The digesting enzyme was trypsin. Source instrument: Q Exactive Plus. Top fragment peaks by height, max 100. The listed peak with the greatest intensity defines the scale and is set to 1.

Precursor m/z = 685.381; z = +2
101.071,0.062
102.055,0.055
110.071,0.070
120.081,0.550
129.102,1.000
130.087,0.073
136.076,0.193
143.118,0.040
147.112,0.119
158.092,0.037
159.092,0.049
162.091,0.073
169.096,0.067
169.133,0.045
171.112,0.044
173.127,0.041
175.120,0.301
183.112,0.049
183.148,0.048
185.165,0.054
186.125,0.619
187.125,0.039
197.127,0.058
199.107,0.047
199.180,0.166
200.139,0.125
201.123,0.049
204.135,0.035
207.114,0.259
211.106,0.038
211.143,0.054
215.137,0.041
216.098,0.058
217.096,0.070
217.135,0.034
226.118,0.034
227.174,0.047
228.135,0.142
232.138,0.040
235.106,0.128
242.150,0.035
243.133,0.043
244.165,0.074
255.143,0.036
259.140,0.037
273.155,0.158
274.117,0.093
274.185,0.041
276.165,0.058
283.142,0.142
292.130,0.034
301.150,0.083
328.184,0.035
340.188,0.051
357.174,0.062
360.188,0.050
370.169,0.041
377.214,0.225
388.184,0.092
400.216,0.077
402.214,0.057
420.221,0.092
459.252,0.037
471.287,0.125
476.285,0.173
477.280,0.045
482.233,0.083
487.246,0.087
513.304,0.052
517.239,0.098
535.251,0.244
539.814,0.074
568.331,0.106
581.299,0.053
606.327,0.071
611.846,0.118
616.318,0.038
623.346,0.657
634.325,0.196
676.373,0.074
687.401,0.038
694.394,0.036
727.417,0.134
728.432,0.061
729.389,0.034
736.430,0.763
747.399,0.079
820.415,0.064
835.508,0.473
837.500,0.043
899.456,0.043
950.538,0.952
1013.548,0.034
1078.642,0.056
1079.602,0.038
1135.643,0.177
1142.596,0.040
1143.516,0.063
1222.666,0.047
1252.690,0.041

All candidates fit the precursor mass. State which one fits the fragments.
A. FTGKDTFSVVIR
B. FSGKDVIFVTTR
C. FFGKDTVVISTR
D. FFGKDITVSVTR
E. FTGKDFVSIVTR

The peptide is FSGKDVIFVTTR (B). Count of matched b and y ions: 3 for A, 20 for B, 5 for C, 4 for D and 4 for E.

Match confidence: 0.99
Annotation:
ion	m/z
y1 +R	175.120
y2 +T	276.165
y3 +T	377.214
y4 +V	476.285
y5 +F	623.346
y6 +I	736.430
y7 +V	835.508
y8 +D	950.538
y9 +K	1078.642
y9++	539.814
y10 +G	1135.643
y10++	568.331
y11 +S	1222.666
y11++	611.846
b2 +FS	235.106
b3 +G	292.130
b4 +K	420.221
b5 +D	535.251
b6 +V	634.325
b7 +I	747.399
y1-NH3	158.092
y2-NH3	259.140
y3-NH3	360.188
y4-NH3	459.252
y5-NH3	606.327
b2-H2O	217.096
b3-H2O	274.117
b4-H2O	402.214
b5-H2O	517.239
b6-H2O	616.318
b7-H2O	729.389
a2	207.114
precursor-H2O++	676.373
VT-CO internal	173.127
VT-H2O internal	183.112
GK internal	186.125
VT internal	201.123
SGK-H2O internal	255.143
SGK internal	273.155
GKD internal	301.150
SGKD internal	388.184
GKDV internal	400.216
F immonium	120.081
GK internal iso1	187.125